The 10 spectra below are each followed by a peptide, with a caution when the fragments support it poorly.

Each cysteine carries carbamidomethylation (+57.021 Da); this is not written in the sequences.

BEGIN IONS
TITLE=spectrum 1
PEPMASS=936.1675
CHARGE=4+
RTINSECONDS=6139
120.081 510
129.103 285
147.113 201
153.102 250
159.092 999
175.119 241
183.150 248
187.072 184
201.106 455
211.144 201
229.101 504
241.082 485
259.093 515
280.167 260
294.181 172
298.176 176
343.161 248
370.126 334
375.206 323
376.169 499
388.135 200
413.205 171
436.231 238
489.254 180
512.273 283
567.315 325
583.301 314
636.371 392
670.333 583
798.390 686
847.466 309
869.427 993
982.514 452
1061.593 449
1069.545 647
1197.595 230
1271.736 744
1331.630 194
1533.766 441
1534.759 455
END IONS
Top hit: EEEEEEEDDDEEEKAPVTLLDAQSLAQSFFNR (prob. 90%)
PTMs: none
Taxon: Homo sapiens
Assigned peaks:
F immonium 120.08
y(1) 175.12
internal DA 187.07
b(2)-H2O 241.08
b(2) 259.09
internal PVT-H2O 280.17
internal PVT 298.18
b(3)-H2O 370.13
b(3) 388.14
y(3) 436.23
y(4) 583.30
y(5) 670.33
y(6) 798.39
y(7) 869.43
y(8) 982.51
y(9) 1069.55
y(10) 1197.60

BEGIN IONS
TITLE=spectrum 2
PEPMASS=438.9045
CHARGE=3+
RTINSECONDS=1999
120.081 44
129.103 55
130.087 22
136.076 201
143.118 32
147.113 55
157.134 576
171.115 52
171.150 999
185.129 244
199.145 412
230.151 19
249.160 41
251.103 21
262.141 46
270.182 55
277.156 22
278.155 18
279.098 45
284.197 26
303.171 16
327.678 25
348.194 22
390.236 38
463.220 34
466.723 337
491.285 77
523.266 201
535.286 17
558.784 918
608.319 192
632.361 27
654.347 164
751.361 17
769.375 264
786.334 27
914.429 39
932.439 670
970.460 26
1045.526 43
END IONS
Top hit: VVAIYDYTKDK (prob. 99%)
PTMs: none
Assigned peaks:
y(1)-H2O 129.10
y(1)-NH3 130.09
Y immonium 136.08
internal VA-CO 143.12
y(1) 147.11
internal AI-CO 157.13
internal VA 171.12
a(2) 171.15
internal AI 185.13
b(2) 199.15
internal TK 230.15
internal IY-CO 249.16
internal YD-CO 251.10
y(2) 262.14
b(3) 270.18
internal IY 277.16
internal YD 279.10
internal VAI 284.20
y(5)^2+ 327.68
internal AIY 348.19
y(3) 390.24
internal AIYD 463.22
y(7)^2+ 466.72
y(4) 491.29
y(8)^2+ 523.27
y(9)^2+ 558.78
y(10)^2+ 608.32
y(5) 654.35
y(6)-H2O 751.36
y(6) 769.38
y(7)-H2O 914.43
y(7) 932.44
y(8) 1045.53

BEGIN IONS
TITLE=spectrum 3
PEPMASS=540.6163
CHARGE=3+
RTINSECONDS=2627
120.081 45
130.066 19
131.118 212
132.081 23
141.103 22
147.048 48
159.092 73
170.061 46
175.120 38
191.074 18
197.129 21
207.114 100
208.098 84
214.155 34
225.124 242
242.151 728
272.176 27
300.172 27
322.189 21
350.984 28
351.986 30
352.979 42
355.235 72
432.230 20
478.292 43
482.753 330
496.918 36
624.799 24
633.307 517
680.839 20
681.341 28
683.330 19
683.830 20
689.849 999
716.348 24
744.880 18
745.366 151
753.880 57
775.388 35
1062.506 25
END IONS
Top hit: IQLWDTAGQERFR (prob. 35%) or LQIWDTAGQERFR (prob. 30%) or LQLWDTAGQERFR (prob. 30%)
These differ only by I and L, which have the same mass.
Assigned peaks (top candidate):
F immonium 120.08
W immonium 159.09
y(1) 175.12
a(2) 214.16
b(2)-NH3 225.12
b(2) 242.15
internal LW-CO 272.18
internal LW 300.17
y(2) 322.19
b(3) 355.24
y(7)^2+ 432.23
y(3) 478.29
y(8)^2+ 482.75
y(10)-NH3^2+ 624.80
y(10)^2+ 633.31
y(11)-H2O^2+ 680.84
y(11)-NH3^2+ 681.34
y(11)^2+ 689.85
y(12)-H2O^2+ 744.88
y(12)-NH3^2+ 745.37
y(12)^2+ 753.88
y(6)-NH3 775.39
y(9)-NH3 1062.51

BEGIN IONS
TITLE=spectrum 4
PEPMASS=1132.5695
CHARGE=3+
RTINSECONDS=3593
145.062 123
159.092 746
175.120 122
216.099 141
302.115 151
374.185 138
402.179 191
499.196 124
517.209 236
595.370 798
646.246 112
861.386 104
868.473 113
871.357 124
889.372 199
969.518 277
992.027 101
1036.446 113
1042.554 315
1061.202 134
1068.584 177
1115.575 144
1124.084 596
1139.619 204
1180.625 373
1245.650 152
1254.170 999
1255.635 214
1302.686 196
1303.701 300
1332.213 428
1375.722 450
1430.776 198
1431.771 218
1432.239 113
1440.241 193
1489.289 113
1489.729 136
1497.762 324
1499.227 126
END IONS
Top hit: SGAWDESGVFIYTTSNHIKYAVTTGDHGIIR (prob. 99%)
PTMs: none
Taxon: Homo sapiens
Assigned peaks:
b(2) 145.06
W immonium 159.09
y(1) 175.12
b(3) 216.10
internal WD 302.12
a(4) 374.19
b(4) 402.18
b(5)-H2O 499.20
b(5) 517.21
y(5) 595.37
b(6) 646.25
y(8) 868.47
b(9)-H2O 871.36
b(9) 889.37
y(9) 969.52
y(18)^2+ 992.03
b(10) 1036.45
y(19)^2+ 1042.55
y(10) 1068.58
y(20)-NH3^2+ 1115.58
y(20)^2+ 1124.08
y(11) 1139.62
y(21)^2+ 1180.63
y(22)-NH3^2+ 1245.65
y(22)^2+ 1254.17
y(12) 1302.69
y(23)^2+ 1303.70
y(24)^2+ 1332.21
y(25)^2+ 1375.72
y(13) 1430.78
y(13) isotope 1431.77
y(26)^2+ 1440.24
y(27)^2+ 1497.76

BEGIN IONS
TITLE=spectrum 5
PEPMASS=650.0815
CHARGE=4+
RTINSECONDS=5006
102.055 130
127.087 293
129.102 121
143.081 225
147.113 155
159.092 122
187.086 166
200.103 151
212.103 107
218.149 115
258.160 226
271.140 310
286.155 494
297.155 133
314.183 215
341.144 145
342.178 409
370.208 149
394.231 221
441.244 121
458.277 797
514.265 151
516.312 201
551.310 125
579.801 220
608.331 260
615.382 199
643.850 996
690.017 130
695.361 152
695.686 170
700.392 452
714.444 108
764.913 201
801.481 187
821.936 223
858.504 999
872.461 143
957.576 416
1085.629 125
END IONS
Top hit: VWLDPNETNEIANAN[+0.9840]SRQQIRK (prob. 90%)
PTMs: deamidation on N15
Taxon: Homo sapiens
Assigned peaks:
E immonium 102.06
y(1)-H2O 129.10
y(1) 147.11
W immonium 159.09
internal PN 212.10
a(2) 258.16
b(2) 286.16
internal PNE 341.14
internal QQI 370.21
y(7)^2+ 458.28
b(4) 514.27
y(9)^2+ 551.31
y(10)^2+ 608.33
y(11)^2+ 643.85
y(18)^3+ 695.36
y(12)^2+ 700.39
y(13)^2+ 764.91
y(14)^2+ 821.94
y(15)^2+ 872.46

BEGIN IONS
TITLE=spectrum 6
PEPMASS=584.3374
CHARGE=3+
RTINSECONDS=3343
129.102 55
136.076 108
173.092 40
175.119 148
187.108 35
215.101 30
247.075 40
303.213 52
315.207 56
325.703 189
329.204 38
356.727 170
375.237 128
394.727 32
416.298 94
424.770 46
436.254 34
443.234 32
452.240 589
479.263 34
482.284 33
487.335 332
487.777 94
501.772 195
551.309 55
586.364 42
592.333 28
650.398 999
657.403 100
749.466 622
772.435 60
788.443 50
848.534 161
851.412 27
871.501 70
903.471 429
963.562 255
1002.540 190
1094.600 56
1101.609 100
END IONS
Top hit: RKTVTAMDVVYALKR (prob. 99%)
PTMs: none
Taxon: Homo sapiens
Assigned peaks:
Y immonium 136.08
internal TA 173.09
y(1) 175.12
internal DV-CO 187.11
internal DV 215.10
internal MD 247.08
y(2) 303.21
y(5)^2+ 325.70
b(6)^2+ 329.20
y(6)^2+ 375.24
b(7)^2+ 394.73
y(3) 416.30
y(7)^2+ 424.77
b(8)-H2O^2+ 443.23
b(8)^2+ 452.24
y(8)^2+ 482.28
y(4) 487.34
b(9)^2+ 501.77
b(10)^2+ 551.31
b(5) 586.36
y(5) 650.40
b(6) 657.40
y(6) 749.47
b(7) 788.44
y(7) 848.53
b(8) 903.47
y(8) 963.56
b(9) 1002.54
y(9) 1094.60
b(10) 1101.61

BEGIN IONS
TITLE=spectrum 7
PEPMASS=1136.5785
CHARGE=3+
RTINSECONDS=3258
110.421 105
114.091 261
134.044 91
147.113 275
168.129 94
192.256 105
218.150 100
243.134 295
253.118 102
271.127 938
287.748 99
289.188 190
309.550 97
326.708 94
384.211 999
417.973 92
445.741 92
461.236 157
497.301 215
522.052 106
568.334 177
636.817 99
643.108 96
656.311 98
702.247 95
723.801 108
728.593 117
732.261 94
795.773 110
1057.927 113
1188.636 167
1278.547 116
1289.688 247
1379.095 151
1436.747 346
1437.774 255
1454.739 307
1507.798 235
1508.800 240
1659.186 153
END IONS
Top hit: [+42.0106]-VEIIANDQGNRTTPSYVAFTDTERLIGDAAK (prob. 90%)
PTMs: acetylation on the N-terminus
Assigned peaks:
a(1) 114.09
y(1) 147.11
y(2) 218.15
a(2) 243.13
b(2)-H2O 253.12
b(2) 271.13
y(3) 289.19
b(3) 384.21
y(5) 461.24
b(4) 497.30
b(5) 568.33
y(12)-NH3^2+ 636.82
y(11) 1188.64
y(12) 1289.69
y(13) 1436.75
b(13) 1454.74
y(14) 1507.80
y(14) isotope 1508.80

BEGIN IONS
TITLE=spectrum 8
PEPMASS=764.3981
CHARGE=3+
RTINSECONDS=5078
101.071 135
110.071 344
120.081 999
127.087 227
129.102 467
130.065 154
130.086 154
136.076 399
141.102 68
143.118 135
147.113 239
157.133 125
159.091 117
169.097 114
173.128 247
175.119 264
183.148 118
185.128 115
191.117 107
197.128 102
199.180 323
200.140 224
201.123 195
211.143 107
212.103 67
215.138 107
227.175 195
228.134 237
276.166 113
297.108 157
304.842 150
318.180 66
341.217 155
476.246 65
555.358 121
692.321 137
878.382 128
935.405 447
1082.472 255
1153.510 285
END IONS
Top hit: [+43.0058]-ILSLLEGQKIAFGGETDEATR (prob. 85%)
PTMs: carbamylation on the N-terminus
Taxon: Homo sapiens
Assigned peaks:
Q immonium 101.07
F immonium 120.08
a(1) 129.10
y(1) 175.12
y(2) 276.17
y(4) 476.25
y(6) 692.32
y(8) 878.38
y(9) 935.41
y(10) 1082.47
y(11) 1153.51

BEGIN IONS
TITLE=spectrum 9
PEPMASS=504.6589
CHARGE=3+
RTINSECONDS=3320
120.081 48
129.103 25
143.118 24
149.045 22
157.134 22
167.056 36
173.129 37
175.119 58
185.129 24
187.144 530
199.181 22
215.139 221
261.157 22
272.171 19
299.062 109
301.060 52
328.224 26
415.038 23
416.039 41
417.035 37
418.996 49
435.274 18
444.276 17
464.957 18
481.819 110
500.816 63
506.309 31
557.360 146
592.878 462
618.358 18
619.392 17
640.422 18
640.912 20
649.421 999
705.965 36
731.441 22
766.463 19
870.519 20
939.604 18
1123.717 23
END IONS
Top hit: TLLAILRLSTALAR (prob. 99%)
PTMs: none
Taxon: Homo sapiens
Assigned peaks:
internal LA-CO 157.13
y(1) 175.12
internal LA 185.13
a(2) 187.14
b(2) 215.14
b(3) 328.22
y(8)-H2O^2+ 435.27
y(8)^2+ 444.28
y(9)^2+ 500.82
y(10)^2+ 557.36
y(11)^2+ 592.88
y(6) 618.36
y(12)-NH3^2+ 640.91
y(12)^2+ 649.42
y(13)^2+ 705.97
y(7) 731.44
y(8)-NH3 870.52

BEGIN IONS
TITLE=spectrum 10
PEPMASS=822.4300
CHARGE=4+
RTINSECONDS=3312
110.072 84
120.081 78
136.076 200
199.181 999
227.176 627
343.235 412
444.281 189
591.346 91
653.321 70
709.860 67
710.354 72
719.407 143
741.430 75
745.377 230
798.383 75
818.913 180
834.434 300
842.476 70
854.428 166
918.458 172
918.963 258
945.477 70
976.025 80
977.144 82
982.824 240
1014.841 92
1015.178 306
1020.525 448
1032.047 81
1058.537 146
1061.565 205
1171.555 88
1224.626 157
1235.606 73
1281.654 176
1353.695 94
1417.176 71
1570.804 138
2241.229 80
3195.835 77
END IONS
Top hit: LLLNN[+0.9840]DNLLREGAAHAFAQYNLDQFTPVK (prob. 30%) or LLLNNDN[+0.9840]LLREGAAHAFAQYNLDQFTPVK (prob. 30%) or LLLN[+0.9840]NDNLLREGAAHAFAQYNLDQFTPVK (prob. 25%)
Same sequence; the site is what is uncertain.
Taxon: Homo sapiens
Assigned peaks (top candidate):
H immonium 110.07
F immonium 120.08
Y immonium 136.08
a(2) 199.18
b(2) 227.18
y(3) 343.24
y(4) 444.28
y(5) 591.35
y(6) 719.41
y(7) 834.43
b(19)^2+ 1032.05
y(28)^3+ 1058.54
y(9) 1061.57
y(10) 1224.63
y(13) 1570.80

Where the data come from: organism=Homo sapiens. The digestion used trypsin. Method used for fragmentation: HCD.